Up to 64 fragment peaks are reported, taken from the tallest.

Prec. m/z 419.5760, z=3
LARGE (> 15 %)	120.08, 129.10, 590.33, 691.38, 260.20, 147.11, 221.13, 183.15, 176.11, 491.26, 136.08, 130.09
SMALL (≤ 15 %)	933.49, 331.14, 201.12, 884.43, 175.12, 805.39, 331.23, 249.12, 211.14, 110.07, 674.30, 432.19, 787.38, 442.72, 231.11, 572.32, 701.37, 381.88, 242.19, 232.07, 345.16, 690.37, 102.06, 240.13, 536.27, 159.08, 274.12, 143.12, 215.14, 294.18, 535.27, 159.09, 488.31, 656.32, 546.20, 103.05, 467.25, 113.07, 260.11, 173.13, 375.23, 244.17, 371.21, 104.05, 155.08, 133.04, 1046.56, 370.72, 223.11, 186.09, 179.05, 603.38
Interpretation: KSEVN(+0.98)PIDLLK
Confidence: likely, 75%
Competing matches: IPLLLERC(+57.02)DK, unlikely, 5%; another sequence or form, unlikely, 20%
The fragments do not clearly separate these candidates.
Neutral mass: 1255.706 Da
Ions assigned under the best match:
| m/z | ion |
|---|---|
| 102.06 | imm(E) |
| 129.10 | y_1-H2O |
| 130.09 | y_1-NH3 |
| 147.11 | y_1 |
| 242.19 | y_2-H2O |
| 260.20 | y_2 |
| 442.72 | b_8²⁺ |
| 488.31 | y_4 |
| 656.32 | b_6 |
| 884.43 | b_8 |

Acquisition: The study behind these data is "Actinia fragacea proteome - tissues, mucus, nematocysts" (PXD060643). The sample material stems from Actinia fragacea. The sample: extract: SDT buffer protein extract, trypsin digest. Digestion enzyme: trypsin. Tandem mass spectra were obtained on Q Exactive HF by means of HCD fragmentation.